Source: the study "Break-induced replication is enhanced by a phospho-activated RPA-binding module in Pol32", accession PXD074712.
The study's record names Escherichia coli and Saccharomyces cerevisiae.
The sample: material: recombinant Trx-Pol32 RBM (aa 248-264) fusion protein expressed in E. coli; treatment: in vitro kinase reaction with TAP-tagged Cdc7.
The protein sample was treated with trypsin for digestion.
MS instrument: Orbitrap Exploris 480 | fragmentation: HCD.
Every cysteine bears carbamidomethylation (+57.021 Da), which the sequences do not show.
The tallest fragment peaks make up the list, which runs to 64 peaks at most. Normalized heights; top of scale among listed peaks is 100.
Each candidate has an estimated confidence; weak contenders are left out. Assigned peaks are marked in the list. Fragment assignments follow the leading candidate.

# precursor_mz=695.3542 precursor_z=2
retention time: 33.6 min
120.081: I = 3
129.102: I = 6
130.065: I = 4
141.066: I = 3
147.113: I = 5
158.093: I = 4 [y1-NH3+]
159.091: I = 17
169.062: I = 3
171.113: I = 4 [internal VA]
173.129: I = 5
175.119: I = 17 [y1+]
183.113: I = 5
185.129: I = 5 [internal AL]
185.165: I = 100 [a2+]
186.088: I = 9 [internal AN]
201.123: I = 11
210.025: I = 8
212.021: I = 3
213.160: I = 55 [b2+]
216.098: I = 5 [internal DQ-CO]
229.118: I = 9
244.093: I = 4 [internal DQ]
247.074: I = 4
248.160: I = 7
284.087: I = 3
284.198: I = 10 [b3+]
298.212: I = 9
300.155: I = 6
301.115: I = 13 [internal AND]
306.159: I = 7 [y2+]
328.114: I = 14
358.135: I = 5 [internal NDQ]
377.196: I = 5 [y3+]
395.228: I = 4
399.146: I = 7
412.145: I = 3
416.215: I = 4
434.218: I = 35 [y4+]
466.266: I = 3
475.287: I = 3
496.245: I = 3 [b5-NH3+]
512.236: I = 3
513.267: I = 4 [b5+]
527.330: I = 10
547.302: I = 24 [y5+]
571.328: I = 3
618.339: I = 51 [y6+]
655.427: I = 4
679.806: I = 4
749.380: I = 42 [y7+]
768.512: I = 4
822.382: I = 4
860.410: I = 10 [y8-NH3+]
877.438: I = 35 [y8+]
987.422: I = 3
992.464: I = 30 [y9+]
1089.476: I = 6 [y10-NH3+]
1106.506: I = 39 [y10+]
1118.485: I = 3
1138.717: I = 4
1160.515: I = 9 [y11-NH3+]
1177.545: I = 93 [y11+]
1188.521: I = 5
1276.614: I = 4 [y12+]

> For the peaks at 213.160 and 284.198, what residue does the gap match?
Measured gap 71.038 versus residue mass 71.037: a match to alanine (A).

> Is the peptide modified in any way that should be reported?
No modifications to list.

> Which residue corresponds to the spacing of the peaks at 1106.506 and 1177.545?
gap=71.039; residue=alanine (A); residue mass=71.037

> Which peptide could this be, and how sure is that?
LVANDQMALGAMR
Reliability: 99%

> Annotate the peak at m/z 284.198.
mz=284.198; ion=b3+; description=the first 3 residues (LVA), charge 1+